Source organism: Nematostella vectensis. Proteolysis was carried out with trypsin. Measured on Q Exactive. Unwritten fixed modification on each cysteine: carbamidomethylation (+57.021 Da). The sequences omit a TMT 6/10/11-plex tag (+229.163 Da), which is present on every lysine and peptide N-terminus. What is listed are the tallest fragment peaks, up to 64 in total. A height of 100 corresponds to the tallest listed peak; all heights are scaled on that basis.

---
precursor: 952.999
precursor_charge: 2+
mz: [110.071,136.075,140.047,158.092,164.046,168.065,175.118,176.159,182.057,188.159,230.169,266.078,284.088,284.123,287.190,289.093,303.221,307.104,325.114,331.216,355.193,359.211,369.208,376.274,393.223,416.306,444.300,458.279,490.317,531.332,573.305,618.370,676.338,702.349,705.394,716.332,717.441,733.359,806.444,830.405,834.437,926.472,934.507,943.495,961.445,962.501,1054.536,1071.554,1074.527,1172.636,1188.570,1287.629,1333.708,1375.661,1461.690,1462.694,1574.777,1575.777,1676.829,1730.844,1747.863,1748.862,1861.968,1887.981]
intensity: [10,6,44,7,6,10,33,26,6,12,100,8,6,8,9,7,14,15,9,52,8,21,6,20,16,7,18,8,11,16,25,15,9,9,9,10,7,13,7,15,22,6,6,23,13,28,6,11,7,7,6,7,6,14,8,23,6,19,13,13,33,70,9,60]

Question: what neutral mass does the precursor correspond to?
First m/z − 1.00728, then × 2: 1903.983 Da.

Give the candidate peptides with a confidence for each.
TLSSSEQPLGPGEAFR (confidence 0.99)

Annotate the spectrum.
mz,ion
175.118,y1
393.223,y3
676.338,y6
733.359,y7
943.495,y9
1071.554,y10
1287.629,y12
1461.690,y14
1574.777,y15
331.216,b1
444.300,b2
531.332,b3
618.370,b4
705.394,b5
834.437,b6
962.501,b7
1172.636,b9
158.092,y1-NH3
716.332,y7-NH3
926.472,y9-NH3
1054.536,y10-NH3
303.221,a1
416.306,a2
806.444,a6
934.507,a7
284.123,internal PGE
230.169,intact tag